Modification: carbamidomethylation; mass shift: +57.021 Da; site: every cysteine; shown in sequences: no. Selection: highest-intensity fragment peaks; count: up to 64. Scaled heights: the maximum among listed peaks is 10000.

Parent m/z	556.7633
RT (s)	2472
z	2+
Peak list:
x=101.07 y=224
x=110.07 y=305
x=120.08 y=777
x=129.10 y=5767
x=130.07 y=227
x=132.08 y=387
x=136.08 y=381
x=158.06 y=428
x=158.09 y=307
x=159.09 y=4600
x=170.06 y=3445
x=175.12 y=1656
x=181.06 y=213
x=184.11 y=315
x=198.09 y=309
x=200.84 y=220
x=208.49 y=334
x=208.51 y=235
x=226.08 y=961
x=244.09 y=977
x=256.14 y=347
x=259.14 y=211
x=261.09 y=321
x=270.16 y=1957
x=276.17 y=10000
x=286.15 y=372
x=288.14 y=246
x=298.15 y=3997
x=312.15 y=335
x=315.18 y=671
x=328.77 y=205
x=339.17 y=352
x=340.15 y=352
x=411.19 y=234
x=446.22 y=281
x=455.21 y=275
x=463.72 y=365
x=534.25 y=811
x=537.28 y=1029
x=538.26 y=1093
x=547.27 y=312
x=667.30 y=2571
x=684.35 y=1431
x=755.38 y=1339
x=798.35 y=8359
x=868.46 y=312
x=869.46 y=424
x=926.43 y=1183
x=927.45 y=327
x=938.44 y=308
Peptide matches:
* WKMEFDTR, 99%
Monoisotopic mass: 1111.5121 Da | Cleavages seen: 6 of 7 | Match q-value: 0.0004 | Source protein: NADH dehydrogenase [ubiquinone] iron-sulfur protein 4, mitochondrial (NDUFS4, O43181) | Residues: 97-104 | Observed mass: 1111.512 Da
Peak identities: immonium F (120.08) | y1-NH3 (158.09) | immonium W (159.09) | y1 (175.12) | y2-NH3 (259.14) | int(ME) (261.09) | y2 (276.17) | b4(2+) (288.14) | b2-NH3 (298.15) | b2 (315.18) | b3 (446.22) | y7-NH3(2+) (455.21) | y7(2+) (463.72) | y4 (538.26) | y5 (667.30) | y6 (798.35) | y7 (926.43)

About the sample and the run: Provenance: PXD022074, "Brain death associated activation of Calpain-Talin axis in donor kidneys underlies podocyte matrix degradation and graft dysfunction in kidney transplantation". Taxon: Homo sapiens. Sample details: run type: fraction series; material: kidney cortex biopsy, pooled; fraction: gel slice 21. Enzyme: trypsin. The mass spectrometer was Q Exactive HF.